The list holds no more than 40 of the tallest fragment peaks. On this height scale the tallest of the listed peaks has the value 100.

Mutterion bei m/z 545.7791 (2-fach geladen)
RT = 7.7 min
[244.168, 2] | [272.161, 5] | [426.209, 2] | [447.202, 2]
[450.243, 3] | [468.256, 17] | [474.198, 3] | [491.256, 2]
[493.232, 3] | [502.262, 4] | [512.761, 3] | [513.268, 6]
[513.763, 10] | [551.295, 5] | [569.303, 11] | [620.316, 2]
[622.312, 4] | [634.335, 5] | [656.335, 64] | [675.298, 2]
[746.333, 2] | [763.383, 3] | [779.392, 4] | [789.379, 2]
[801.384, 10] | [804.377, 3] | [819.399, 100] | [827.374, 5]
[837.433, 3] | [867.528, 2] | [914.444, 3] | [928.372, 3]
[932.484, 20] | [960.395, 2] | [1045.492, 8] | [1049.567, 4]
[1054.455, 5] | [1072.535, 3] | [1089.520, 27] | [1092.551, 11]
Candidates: {"SAIYSTPSHK": "99%"}
Mods: none | Chemical formula: C48H75N13O16 | Calculated mass: 1089.5455 Da | Matched intensity: 64% | Source protein: Zinc transporter ZIP10 (Slc39a10, Q6P5F6) | Protein positions: 319-328 | Organism: Mus musculus | Precursor neutral mass: 1089.544 Da | Order taken from the database: P7-K10
Peak assignments: y4+ at 468.256, y5+ at 569.303, y6+ at 656.335, y7+ at 819.399, y8+ at 932.484, y9++ at 502.262, b3+ at 272.161, y4-H2O+ at 450.243, y5-H2O+ at 551.295, y7-H2O+ at 801.384, b8-H2O+ at 789.379, a3+ at 244.168

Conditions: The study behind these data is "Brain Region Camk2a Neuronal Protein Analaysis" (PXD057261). Species sampled: Mus musculus. Experimental condition: extract: BONCAT-labelled protein enrichment (DBCO beads). The digesting enzyme was trypsin. The peptides were measured on timsTOF Pro.